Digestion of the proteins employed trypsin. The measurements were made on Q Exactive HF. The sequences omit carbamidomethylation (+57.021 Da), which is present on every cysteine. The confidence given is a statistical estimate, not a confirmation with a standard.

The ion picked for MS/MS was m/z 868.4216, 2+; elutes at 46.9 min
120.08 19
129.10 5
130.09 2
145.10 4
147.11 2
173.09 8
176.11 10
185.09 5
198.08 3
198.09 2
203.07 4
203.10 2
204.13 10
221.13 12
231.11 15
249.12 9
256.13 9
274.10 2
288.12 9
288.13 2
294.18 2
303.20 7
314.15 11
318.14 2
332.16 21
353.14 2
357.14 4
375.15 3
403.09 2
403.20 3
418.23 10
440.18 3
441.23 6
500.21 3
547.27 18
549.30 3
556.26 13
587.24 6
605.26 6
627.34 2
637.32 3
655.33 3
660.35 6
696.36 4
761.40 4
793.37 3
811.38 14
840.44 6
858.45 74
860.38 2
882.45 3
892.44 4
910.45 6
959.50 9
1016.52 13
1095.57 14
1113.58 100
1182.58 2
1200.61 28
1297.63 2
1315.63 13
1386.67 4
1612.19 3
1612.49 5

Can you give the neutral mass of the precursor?
1734.829 Da, from (m/z − 1.00728) × 2.

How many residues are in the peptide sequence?
17 residues in total.

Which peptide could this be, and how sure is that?
FTTADSPGTPTIEDVGK [99%]

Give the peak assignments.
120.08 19 imm(F)
129.10 5 y1-H2O
130.09 2 y1-NH3
145.10 4 int. TA-CO
147.11 2 y1
173.09 8 int. TA
176.11 10 ?
185.09 5 int. SP
198.08 3 ?
198.09 2 ?
203.07 4 int. DS
203.10 2 int. TT
204.13 10 y2
221.13 12 a2
231.11 15 b2-H2O
249.12 9 b2
256.13 9 int. PGT
274.10 2 int. ADS
288.12 9 int. TAD
288.13 2 ?
294.18 2 ?
303.20 7 y3
314.15 11 ?
318.14 2 ?
332.16 21 b3-H2O
353.14 2 ?
357.14 4 int. DSPG
375.15 3 int. TADS
403.09 2 ?
403.20 3 b4-H2O
418.23 10 y4
440.18 3 ?
441.23 6 int. PTIE
500.21 3 ?
547.27 18 y5
549.30 3 ?
556.26 13 int. PTIED
587.24 6 ?
605.26 6 b6-H2O
627.34 2 ?
637.32 3 ?
655.33 3 int. PTIEDV
660.35 6 y6
696.36 4 ?
761.40 4 y7
793.37 3 ?
811.38 14 ?
840.44 6 y8-H2O
858.45 74 y8
860.38 2 b9-H2O
882.45 3 ?
892.44 4 ?
910.45 6 ?
959.50 9 y9
1016.52 13 y10
1095.57 14 y11-H2O
1113.58 100 y11
1182.58 2 ?
1200.61 28 y12
1297.63 2 y13-H2O
1315.63 13 y13
1386.67 4 y14
1612.19 3 ?
1612.49 5 ?

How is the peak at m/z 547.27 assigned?
m/z 547.27 is identified as y5, representing the last 5 residues (EDVGK), charge 1+.

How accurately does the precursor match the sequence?
m/z (calc) = 868.4229; error = -1.5 ppm.

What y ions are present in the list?
y1, y2, y3, y4, y5, y6, y7, y8, y9, y10, y11, y12, y13 and y14.